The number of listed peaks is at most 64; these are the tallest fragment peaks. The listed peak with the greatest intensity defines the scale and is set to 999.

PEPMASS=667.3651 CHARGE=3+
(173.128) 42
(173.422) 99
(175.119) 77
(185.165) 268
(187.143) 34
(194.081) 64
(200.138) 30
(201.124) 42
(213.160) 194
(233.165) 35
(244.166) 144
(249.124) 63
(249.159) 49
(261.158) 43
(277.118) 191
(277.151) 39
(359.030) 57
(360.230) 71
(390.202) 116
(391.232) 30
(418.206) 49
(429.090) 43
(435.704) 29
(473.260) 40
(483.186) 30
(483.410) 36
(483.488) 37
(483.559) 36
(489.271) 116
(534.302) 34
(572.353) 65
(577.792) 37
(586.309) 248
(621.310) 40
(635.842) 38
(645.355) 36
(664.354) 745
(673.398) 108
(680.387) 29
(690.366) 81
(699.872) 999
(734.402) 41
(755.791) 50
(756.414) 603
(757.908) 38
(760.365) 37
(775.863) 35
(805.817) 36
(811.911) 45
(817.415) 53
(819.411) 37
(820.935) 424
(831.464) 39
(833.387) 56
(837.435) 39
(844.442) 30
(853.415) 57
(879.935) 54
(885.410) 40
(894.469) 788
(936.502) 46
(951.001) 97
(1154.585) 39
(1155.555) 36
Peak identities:
175.119 y1
473.260 y8^2
586.309 y10^2
635.842 y11^2
664.354 y12^2
699.872 y13^2
756.414 y14^2
820.935 y15^2
894.469 y16^2
213.160 b2
360.230 b3
489.271 b4
673.398 b6
1154.585 y10-NH3
577.792 y10-NH3^2
185.165 a2
233.165 int(LF-CO)
249.124 int(FE-CO)
261.158 int(LF)
277.118 int(FE)
390.202 int(LFE)
Sequence: VLFEIAGVPEETAREALR (prob. 99%)
PTMs: none | Chemical formula: C89H146N24O28 | Theoretical neutral mass: 1999.0738 Da | Backbone bonds with an ion: 9 of 17 | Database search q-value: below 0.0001 | Stretches of unproven order: V1-L2, P9-E10, E11-L17

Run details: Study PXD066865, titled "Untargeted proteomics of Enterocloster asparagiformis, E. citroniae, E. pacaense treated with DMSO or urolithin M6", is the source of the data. Anaerobic cultures treated 4 h with 50 µM urolithin M6 or DMSO; cells pelleted, PBS-washed, sonicated in Tris/NaCl lysis buffer with protease inhibitors; soluble proteins analysed by untargeted LC-MS/MS on an Orbitrap Fusion. Sample details: material: cell lysate; treatment: vehicle (DMSO); time: 4 h. Peptides were generated by digestion with trypsin. Analysis was carried out on Orbitrap Fusion.